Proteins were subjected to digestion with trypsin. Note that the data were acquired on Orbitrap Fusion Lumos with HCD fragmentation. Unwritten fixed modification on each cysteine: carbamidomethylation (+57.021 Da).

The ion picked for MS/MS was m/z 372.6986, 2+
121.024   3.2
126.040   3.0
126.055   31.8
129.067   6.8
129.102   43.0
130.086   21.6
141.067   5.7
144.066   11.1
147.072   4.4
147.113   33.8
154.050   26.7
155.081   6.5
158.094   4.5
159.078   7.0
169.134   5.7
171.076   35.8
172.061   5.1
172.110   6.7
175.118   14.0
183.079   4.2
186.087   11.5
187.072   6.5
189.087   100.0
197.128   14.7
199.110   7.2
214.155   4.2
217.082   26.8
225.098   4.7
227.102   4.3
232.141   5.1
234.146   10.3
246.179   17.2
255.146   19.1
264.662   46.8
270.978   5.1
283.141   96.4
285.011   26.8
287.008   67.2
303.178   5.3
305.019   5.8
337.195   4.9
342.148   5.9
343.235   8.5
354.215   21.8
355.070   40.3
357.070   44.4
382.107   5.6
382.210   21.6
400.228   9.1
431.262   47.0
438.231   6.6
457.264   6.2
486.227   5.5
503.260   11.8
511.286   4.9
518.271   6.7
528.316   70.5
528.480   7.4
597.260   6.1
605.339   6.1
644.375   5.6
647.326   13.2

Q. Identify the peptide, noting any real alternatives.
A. SEPGQVK
Match probability: 85%

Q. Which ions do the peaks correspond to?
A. {"147.113": "y1+", "246.179": "y2+", "431.262": "y4+", "528.316": "y5+", "264.662": "y5++", "217.082": "b2+", "129.102": "y1-H2O+", "130.086": "y1-NH3+", "511.286": "y5-NH3+", "189.087": "a2+", "283.141": "int. PGQ", "382.210": "int. PGQV"}

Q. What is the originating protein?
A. Aldo-keto reductase family 1 member A1 (Akr1a1, Q9JII6), residues 24 to 30; it is shared, with other genes numbering 1.